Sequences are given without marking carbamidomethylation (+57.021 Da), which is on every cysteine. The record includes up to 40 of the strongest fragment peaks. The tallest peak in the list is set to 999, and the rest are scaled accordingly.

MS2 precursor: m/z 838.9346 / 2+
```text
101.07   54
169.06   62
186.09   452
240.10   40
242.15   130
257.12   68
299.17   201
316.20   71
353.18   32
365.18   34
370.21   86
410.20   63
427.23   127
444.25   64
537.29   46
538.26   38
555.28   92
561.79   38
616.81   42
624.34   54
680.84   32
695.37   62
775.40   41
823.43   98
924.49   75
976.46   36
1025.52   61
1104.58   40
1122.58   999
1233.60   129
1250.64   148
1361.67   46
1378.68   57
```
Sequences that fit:
  GQLQQPTTGAASGGYIK - 0.99
Calculated mass: 1675.8529 Da
Matched intensity: 91%
Measured neutral mass: 1675.855 Da
Labelled peaks: 1122.58 (y12), 186.09 (b2), 299.17 (b3), 1250.64 (y13), 242.15 (int. QL), 1233.60 (y13-NH3), 427.23 (b4), 823.43 (y9), 555.28 (b5), 370.21 (int. QLQ), 924.49 (y10), 257.12 (int. QQ), 410.20 (b4-NH3), 169.06 (b2-NH3), 695.37 (y7), 1025.52 (y11), 1378.68 (y14), 624.34 (y6), 101.07 (imm Q), 537.29 (y5), 1361.67 (y14-NH3), 616.81 (y13-H2O++), 1104.58 (y12-H2O), 561.79 (y12++), 538.26 (b5-NH3), 680.84 (y14-H2O++)

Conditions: Sample from Homo sapiens. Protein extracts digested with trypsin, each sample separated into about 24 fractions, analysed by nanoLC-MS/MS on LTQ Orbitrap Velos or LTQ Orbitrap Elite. These are HCD spectra.